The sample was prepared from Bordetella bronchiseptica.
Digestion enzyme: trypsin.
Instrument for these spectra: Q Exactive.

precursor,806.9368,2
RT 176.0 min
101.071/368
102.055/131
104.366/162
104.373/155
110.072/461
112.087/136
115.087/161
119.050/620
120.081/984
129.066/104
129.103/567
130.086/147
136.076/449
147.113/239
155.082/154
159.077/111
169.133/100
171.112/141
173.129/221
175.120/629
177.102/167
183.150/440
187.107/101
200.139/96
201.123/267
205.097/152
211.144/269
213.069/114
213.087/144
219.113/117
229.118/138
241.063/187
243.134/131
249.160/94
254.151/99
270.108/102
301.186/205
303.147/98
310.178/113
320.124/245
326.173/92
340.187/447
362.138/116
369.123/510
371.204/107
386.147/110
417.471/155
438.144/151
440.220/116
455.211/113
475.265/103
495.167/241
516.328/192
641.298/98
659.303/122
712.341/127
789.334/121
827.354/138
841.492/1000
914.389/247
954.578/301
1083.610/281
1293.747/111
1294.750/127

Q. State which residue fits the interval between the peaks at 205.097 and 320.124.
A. It works out to 115.027, which fits aspartate (D) (residue mass 115.027).

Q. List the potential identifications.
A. GFDPIEIPLDNKVR (confidence 99%)

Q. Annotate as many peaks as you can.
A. 175.12 [y1] | 516.33 [y4] | 841.49 [y7] | 954.58 [y8] | 1083.61 [y9] | 1293.75 [y11] | 205.10 [b2] | 320.12 [b3] | 659.30 [b6] | 641.30 [b6-H2O] | 177.10 [a2] | 326.17 [internal DPI] | 340.19 [internal PIE] | 455.21 [internal DPIE] | 102.06 [immonium E] | 112.09 [immonium R-NH3] | 120.08 [immonium F] | 1294.75 [y11 isotope]

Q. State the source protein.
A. Glutaredoxin domain protein (L490_2831, A0ABR4RCJ5), residues 195 to 208.